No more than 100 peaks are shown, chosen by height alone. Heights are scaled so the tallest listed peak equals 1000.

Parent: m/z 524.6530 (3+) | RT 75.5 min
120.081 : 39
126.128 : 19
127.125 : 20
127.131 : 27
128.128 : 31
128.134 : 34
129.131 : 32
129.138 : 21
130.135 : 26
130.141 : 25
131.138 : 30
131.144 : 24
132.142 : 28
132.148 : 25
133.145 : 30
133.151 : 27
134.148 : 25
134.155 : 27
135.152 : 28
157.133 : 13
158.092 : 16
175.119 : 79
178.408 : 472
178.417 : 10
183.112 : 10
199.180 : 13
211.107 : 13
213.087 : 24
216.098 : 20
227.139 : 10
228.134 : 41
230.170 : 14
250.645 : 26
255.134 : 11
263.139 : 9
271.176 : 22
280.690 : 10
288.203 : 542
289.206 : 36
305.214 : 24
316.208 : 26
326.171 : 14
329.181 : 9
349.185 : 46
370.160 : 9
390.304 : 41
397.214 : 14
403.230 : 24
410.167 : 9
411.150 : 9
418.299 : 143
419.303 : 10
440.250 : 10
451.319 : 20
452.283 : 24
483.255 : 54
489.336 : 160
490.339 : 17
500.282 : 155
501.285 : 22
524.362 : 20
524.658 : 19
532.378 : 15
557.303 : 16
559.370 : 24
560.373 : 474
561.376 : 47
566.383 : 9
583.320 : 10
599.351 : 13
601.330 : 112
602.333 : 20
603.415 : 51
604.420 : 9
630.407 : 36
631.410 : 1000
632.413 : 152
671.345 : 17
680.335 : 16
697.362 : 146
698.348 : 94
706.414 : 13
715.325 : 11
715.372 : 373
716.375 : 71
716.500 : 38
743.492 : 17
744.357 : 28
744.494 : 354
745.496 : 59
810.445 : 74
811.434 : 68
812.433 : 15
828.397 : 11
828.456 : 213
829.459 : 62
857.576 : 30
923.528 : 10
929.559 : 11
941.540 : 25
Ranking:
- (tmtpro)-IAAAILNTPDLR: 99%
Modifications: a TMTpro tag on the N-terminus
Calculated monoisotopic mass: 1570.9367 Da
Mass error: +0.3 ppm
Intensity explained: 85%
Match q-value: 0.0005
Taxon: Homo sapiens
Measured neutral mass: 1570.937 Da
Fragment annotation: [(175.119, "y1"), (288.203, "y2"), (403.230, "y3"), (500.282, "y4"), (250.645, "y4(2+)"), (601.330, "y5"), (715.372, "y6"), (828.456, "y7"), (941.540, "y8"), (418.299, "b1"), (489.336, "b2"), (560.373, "b3"), (631.410, "b4"), (744.494, "b5"), (857.576, "b6"), (158.092, "y1-NH3"), (271.176, "y2-NH3"), (483.255, "y4-NH3"), (583.320, "y5-H2O"), (697.362, "y6-H2O"), (698.348, "y6-NH3"), (349.185, "y6-H2O(2+)"), (810.445, "y7-H2O"), (811.434, "y7-NH3"), (923.528, "y8-H2O"), (390.304, "a1"), (532.378, "a3"), (603.415, "a4"), (716.500, "a5"), (213.087, "int(PD)"), (216.098, "int(NT)"), (228.134, "int(LN)"), (326.171, "int(PDL)"), (329.181, "int(LNT)"), (305.214, "whole tag"), (126.128, "reporter"), (127.125, "reporter"), (127.131, "reporter"), (128.128, "reporter"), (128.134, "reporter"), (129.131, "reporter"), (129.138, "reporter"), (130.135, "reporter"), (130.141, "reporter"), (131.138, "reporter"), (131.144, "reporter"), (132.142, "reporter"), (132.148, "reporter"), (133.145, "reporter"), (133.151, "reporter"), (134.148, "reporter"), (134.155, "reporter"), (135.152, "reporter"), (289.206, "y2+i"), (419.303, "b1+i"), (490.339, "b2+i"), (501.285, "y4+i"), (561.376, "b3+i"), (602.333, "y5+i"), (604.420, "a4+i"), (632.413, "b4+i"), (716.375, "y6+i"), (745.496, "b5+i"), (812.433, "y7-NH3+i"), (829.459, "y7+i")]

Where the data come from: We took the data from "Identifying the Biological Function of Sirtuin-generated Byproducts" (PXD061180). Organism(s): Homo sapiens. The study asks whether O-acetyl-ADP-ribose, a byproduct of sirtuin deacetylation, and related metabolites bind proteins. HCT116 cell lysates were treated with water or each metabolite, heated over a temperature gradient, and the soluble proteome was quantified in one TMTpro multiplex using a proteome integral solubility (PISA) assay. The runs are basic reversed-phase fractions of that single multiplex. The sample: strain: HCT116; material: cell lysate; extract: soluble fraction after 48-58 °C heat gradient; multiplexed treatments: water control, O-acetyl-ADP-ribose, ADP-ribose, nicotinamide, NAD, AMP (1 mM each). Digestion of the proteins employed trypsin. The instrument was Orbitrap Fusion Lumos, and the fragmentation method was HCD.